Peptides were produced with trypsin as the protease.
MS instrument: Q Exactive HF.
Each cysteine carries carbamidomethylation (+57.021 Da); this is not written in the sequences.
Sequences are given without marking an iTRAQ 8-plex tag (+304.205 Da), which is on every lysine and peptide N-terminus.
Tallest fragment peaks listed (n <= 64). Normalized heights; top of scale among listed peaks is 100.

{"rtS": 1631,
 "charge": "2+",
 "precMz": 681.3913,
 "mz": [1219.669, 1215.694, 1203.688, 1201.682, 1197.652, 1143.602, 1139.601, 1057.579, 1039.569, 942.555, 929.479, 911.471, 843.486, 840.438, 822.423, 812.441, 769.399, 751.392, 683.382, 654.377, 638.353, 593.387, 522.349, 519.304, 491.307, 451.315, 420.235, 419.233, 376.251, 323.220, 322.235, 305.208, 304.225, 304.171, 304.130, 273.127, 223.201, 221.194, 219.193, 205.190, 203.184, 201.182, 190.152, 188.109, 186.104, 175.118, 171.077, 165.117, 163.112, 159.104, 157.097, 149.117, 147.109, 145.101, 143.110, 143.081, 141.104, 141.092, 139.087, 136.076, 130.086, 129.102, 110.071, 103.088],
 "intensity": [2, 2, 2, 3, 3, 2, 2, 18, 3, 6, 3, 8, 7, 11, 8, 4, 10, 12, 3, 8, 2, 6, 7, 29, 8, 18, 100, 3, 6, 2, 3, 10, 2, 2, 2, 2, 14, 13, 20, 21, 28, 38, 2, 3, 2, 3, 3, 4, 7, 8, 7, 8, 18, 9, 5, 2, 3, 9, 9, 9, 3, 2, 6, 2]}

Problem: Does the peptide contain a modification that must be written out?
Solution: Nope.

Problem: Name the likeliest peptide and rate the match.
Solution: DVYSAAK
ID confidence: strong

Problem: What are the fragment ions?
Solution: 420.235: b1, 519.304: b2, 451.315: y1, 751.392: b4-H2O, 840.438: b5, 305.208: cleaved tag, 769.399: b4, 136.076: immonium Y, 654.377: a3, 491.307: a2, 822.423: b5-H2O, 911.471: b6, 843.486: y5, 522.349: y2, 942.555: y6, 593.387: y3, 812.441: a5, 143.081: int AA

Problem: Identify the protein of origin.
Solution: Influenza virus NS1A binding protein (IVNS1ABP, A0A8C2Y4G3), residues 104 to 110.

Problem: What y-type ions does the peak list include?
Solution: y1, y2, y3, y5 and y6.

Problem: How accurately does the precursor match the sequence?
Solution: That is an error of -9.6 ppm, since the calculated m/z is 681.3979.

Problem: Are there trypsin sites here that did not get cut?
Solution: The peptide contains none.